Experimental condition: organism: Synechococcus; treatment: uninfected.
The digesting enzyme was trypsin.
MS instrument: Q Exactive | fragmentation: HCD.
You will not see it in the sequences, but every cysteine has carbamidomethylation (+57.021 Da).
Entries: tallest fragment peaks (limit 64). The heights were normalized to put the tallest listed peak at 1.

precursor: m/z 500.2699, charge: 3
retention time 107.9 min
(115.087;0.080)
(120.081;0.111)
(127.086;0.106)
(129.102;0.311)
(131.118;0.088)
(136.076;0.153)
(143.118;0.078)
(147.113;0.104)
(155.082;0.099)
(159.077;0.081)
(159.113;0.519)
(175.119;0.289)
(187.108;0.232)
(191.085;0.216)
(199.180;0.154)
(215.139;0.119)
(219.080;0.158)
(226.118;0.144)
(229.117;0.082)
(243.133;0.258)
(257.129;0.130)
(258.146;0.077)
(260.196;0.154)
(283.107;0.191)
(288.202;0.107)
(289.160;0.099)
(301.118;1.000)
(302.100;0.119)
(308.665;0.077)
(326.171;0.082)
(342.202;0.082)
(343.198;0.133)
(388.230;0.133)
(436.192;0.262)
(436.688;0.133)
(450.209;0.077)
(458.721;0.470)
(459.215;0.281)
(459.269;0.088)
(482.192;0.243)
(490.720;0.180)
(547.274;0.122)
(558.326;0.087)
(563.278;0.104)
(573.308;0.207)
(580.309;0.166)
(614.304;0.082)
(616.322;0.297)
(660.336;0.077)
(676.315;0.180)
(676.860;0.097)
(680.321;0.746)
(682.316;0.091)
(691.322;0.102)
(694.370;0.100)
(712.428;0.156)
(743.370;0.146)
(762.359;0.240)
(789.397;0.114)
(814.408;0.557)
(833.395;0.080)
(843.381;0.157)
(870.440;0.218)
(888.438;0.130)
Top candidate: IEVIGVGGGGSNAVNR - 0.90
Chemical formula: C62H107N21O22
Calculated monoisotopic mass: 1497.7900 Da
Precursor error: -1.4 ppm
Cleavages seen: 9 of 15
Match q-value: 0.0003
Measured neutral mass: 1497.788 Da
What each peak is:
| m/z | ion |
|---|---|
| 175.119 | y1+ |
| 289.160 | y2+ |
| 388.230 | y3+ |
| 459.269 | y4+ |
| 573.308 | y5+ |
| 660.336 | y6+ |
| 888.438 | y10+ |
| 243.133 | b2+ |
| 342.202 | b3+ |
| 215.139 | a2+ |
Likely interfering peptide: ILEKEVIEGDDLK, charge 3, m/z 500.94; its peaks: y1+ 147.113, y2+ 260.196, y5+ 547.274, y6+ 676.315, b6+ 712.428, y7+ 789.397